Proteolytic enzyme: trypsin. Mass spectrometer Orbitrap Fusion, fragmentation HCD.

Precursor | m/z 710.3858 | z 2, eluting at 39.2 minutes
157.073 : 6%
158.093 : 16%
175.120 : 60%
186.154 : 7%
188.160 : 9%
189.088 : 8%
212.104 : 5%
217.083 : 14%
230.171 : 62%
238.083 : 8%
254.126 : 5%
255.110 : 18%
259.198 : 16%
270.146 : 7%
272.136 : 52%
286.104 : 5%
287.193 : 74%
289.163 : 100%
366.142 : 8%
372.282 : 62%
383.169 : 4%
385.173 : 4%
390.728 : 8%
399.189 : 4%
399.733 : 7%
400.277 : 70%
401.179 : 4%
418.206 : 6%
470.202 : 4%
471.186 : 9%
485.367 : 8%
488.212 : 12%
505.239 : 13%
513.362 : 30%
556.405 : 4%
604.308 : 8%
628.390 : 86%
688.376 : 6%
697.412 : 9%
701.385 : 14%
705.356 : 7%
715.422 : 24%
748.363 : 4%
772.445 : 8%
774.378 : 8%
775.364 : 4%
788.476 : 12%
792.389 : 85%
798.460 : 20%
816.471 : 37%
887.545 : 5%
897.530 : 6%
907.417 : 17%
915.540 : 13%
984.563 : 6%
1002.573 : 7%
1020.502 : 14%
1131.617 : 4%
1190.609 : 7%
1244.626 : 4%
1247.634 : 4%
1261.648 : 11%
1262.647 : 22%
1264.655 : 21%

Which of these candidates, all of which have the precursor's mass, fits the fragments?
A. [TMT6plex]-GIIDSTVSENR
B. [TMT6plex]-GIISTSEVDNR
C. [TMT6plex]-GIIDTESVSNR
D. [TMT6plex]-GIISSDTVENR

Candidate A. Matching b and y ions: 18 for A, 9 for B, 10 for C and 10 for D.

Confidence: 0.99
Annotated peaks:
158.093: y1-NH3
175.120: y1
189.088: internal-ST
217.083: internal-SE
230.171: whole tag
259.198: a1
272.136: y2-NH3
287.193: b1
289.163: y2
372.282: a2
400.277: b2
401.179: y3-NH3
418.206: y3
485.367: a3
488.212: y4-NH3
505.239: y4
513.362: b3
604.308: y5
628.390: b4
697.412: b5-H2O
701.385: precursor-H2O²⁺
705.356: y6
715.422: b5
774.378: y7-H2O
775.364: y7-NH3
788.476: a6
792.389: y7
798.460: b6-H2O
816.471: b6
887.545: a7
897.530: b7-H2O
907.417: y8
915.540: b7
984.563: b8-H2O
1002.573: b8
1020.502: y9
1131.617: b9